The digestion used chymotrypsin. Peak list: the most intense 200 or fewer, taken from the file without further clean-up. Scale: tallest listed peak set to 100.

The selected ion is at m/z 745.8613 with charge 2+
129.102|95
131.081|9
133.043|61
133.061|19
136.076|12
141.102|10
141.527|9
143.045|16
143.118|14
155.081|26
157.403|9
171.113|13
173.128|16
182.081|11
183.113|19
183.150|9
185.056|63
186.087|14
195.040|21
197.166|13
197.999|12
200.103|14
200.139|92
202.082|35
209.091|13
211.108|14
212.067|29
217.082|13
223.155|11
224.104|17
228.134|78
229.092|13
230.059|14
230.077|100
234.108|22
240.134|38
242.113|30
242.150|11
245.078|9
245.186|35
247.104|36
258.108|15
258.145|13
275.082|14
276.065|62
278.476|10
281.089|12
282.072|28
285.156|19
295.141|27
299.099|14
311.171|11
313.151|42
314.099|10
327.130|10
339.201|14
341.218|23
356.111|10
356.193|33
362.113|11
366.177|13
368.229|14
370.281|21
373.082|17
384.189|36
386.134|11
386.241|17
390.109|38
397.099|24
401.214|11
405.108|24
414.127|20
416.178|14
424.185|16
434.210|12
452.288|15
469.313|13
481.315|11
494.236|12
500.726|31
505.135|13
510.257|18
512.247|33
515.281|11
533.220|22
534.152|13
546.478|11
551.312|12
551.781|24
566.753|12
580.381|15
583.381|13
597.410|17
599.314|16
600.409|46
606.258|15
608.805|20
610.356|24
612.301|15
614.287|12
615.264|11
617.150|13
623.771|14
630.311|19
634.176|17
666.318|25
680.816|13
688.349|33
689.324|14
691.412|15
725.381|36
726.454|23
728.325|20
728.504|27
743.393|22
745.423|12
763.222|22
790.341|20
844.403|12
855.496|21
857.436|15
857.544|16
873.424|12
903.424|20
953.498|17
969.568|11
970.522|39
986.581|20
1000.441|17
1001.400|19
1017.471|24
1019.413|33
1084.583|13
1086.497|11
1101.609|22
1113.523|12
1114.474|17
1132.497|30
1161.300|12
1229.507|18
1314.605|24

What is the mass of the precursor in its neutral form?
Subtract 1.00728 from the m/z and multiply the result by 2: 1489.708 Da.

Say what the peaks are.
245.186	y2 +LL
600.409	y5 +KIN
728.504	y6 +K
857.544	y7 +E
986.581	y8 +E
1101.609	y9 +D
551.312	y9++
688.349	y11++ +NC[Carbamidomethyl]
230.077	b2 +DN
390.109	b3 +C[Carbamidomethyl]
505.135	b4 +D
634.176	b5 +E
763.222	b6 +E
1019.413	b8 +KK
1132.497	b9 +I
566.753	b9++
623.771	b10++ +N
341.218	y3-H2O
583.381	y5-NH3
969.568	y8-NH3
1084.583	y9-NH3
212.067	b2-H2O
373.082	b3-NH3
617.150	b5-NH3
1001.400	b8-H2O
1114.474	b9-H2O
1229.507	b10-NH3
615.264	b10-NH3++
202.082	a2
362.113	a3
368.229	int. EKK-H2O
370.281	int. KKI
386.241	int. EKK
405.108	int. C[Carbamidomethyl]DE
469.313	int. KINL
515.281	int. EEKK
534.152	int. C[Carbamidomethyl]DEE
133.043	C(cam) immonium

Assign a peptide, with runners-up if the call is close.
DNC[Carbamidomethyl]DEEKKINLL
Reliability: 99%
Other contenders: none close